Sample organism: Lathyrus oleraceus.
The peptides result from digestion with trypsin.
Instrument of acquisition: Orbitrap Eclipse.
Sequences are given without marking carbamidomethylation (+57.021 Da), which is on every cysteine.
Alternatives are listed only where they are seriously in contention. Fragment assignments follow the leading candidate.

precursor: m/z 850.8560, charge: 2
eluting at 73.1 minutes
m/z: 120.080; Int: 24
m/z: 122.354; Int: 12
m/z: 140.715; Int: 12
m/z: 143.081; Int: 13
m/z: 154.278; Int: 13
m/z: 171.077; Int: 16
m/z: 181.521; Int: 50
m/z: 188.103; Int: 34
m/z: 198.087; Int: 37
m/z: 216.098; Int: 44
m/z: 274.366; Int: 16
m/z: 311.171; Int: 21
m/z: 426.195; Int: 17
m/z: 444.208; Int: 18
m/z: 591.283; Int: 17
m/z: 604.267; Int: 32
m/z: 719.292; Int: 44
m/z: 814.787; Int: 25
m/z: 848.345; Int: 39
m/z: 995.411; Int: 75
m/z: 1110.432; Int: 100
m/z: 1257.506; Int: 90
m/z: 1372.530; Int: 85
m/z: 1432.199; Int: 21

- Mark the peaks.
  {"604.267": "y5", "719.292": "y6", "848.345": "y7", "995.411": "y8", "1110.432": "y9", "1257.506": "y10", "1372.530": "y11", "216.098": "b2", "444.208": "b4", "591.283": "b5", "198.087": "b2-H2O", "311.171": "b3-H2O", "426.195": "b4-H2O", "188.103": "a2", "120.080": "immonium F"}

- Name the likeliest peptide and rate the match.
  NTLDFDFEDENEGR
Certainty: 99%

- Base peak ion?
  The peak at m/z 1110.432 belongs to y9, i.e. the last 9 residues (DFEDENEGR), charge 1+.